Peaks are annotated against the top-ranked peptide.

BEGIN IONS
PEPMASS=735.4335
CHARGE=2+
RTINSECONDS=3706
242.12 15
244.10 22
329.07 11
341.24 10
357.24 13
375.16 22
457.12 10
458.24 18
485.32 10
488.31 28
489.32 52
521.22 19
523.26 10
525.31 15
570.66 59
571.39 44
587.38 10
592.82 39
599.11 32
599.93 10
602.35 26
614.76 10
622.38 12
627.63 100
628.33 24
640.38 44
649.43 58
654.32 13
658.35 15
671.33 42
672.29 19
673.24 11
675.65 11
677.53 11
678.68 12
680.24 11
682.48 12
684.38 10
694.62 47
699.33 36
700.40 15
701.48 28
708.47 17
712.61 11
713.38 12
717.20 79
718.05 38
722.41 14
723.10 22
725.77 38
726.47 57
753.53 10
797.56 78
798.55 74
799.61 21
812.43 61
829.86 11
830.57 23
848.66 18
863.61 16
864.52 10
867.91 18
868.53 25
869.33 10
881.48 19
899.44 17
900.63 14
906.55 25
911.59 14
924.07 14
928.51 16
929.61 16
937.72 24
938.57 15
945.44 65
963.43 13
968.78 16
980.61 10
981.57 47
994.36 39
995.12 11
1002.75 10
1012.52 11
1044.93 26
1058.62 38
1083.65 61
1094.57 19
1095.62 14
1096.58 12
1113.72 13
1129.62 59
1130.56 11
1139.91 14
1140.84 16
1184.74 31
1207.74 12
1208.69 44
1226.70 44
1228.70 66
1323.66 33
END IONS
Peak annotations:
mz,ion
244.10,y2
357.24,y3
458.24,y4
485.32,b5-NH3
571.39,y5
592.82,y11 2+
640.38,b7-H2O or y12-H2O 2+
649.43,y12 2+
658.35,b7
699.33,y6
700.40,y6 iso1
726.47,p-H2O 2+
812.43,y7
881.48,b9-H2O
899.44,b9
911.59,y8
968.78,y9
1012.52,b10
1083.65,y10
1113.72,b11
1184.74,y11
1208.69,b12-H2O
1226.70,b12
1323.66,b13
Best candidate: ATLTN[Deamidated]GVLQITLPK [very strong]
Elemental formula: C66H116N16O21
Calculated mass: 1468.8501 Da
Intensity explained: 28%

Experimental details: Experimental condition: run type: fraction series; organism: Methanosaeta and Candidatus Velamenicoccus archaeovorus (enrichment culture); material: cells; medium: methanogenic medium with limonene as carbon source; fraction: gel slice 10. The proteins underwent trypsin digestion. Acquired on LTQ Orbitrap Velos with CID. MS2 resolution: low (0.5 m/z tolerance).